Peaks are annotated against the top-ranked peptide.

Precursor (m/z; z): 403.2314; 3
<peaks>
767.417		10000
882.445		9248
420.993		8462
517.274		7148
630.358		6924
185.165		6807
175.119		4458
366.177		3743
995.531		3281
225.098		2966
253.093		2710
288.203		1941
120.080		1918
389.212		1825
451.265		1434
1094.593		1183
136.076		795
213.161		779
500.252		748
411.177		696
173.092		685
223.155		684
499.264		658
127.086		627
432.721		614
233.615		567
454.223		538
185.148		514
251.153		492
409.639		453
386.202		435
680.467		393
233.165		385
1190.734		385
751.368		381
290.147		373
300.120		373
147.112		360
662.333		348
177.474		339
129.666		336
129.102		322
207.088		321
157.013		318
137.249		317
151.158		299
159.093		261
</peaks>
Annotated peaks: 175.119 y1; 185.165 a2; 213.161 b2; 223.155 internal HI-CO; 225.098 internal DH-CO; 251.153 internal HI; 253.093 internal DH; 290.147 y2; 366.177 internal IDH; 389.212 y3; 432.721 y7-H2O++; 451.265 b8-NH3++; 499.264 y4-H2O; 500.252 y4-NH3; 517.274 y4; 630.358 y5; 767.417 y6; 882.445 y7; 995.531 y8; 1094.593 y9
Peptide call: LVIDHIQVN(+0.98)R (99%)
Modifications: deamidation on N9
Error: +0.2 ppm
Matched intensity: 74%
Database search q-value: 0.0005
Neutral mass: 1206.672 Da

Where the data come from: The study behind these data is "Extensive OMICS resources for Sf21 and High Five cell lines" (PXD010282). Species in the dataset: Spodoptera frugiperda and Trichoplusia ni. The sample: strain: High Five; material: cells; extract: tryptic peptides, high pH reversed-phase prefractionated; method: MaxQuant Andromeda peak list, HCD FTMS. Peptides were generated by digestion with trypsin. Where isotope peaks gave a fragment's charge, it was converted to its singly charged m/z.